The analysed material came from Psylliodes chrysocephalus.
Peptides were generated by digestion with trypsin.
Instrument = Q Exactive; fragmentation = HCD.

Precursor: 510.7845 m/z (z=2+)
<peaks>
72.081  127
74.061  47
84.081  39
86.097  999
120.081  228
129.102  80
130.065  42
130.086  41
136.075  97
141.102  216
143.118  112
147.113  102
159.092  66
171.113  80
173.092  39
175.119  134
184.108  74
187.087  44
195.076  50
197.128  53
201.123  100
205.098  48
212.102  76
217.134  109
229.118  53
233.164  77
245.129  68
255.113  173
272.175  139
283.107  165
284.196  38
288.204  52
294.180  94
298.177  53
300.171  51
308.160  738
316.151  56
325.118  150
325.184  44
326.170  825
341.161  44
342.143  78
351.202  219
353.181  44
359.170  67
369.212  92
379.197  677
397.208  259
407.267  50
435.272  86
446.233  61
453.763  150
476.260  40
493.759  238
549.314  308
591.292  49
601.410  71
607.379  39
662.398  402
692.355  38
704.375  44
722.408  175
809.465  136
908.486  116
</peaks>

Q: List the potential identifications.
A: NPFLNFLR
Reliability: very strong

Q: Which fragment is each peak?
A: 86.097 = imm(L/I) | 120.081 = imm(F) | 175.119 = y1 | 184.108 = a2 | 195.076 = b2-NH3 | 212.102 = b2 | 288.204 = y2 | 341.161 = b3-H2O | 342.143 = b3-NH3 | 359.170 = b3 | 435.272 = y3 | 453.763 = y7 2+ | 549.314 = y4 | 662.398 = y5 | 809.465 = y6
Another precursor seems to contribute: IWDSIIFK/2 at m/z 511.29, with 147.113 = y1 | 294.180 = y2 | 300.171 = b2 | 407.267 = y3 | 607.379 = y5 | 722.408 = y6 | 908.486 = y7